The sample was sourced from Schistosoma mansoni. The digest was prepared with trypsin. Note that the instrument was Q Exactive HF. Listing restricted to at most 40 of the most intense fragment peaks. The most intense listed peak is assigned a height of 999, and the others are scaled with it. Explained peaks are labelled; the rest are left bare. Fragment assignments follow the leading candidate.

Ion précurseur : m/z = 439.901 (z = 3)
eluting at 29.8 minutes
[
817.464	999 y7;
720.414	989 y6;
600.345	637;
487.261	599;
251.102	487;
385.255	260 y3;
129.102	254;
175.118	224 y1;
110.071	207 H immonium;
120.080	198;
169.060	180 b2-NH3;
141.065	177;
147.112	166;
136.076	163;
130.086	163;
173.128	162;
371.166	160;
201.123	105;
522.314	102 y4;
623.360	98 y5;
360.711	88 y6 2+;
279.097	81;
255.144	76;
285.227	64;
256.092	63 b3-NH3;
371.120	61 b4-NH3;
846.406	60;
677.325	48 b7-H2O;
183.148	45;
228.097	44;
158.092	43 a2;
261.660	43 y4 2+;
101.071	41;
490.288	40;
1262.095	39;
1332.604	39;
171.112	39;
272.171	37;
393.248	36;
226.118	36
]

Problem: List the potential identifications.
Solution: ANSDLPPTHPIR
Match probability: 0.98
Other contenders: none found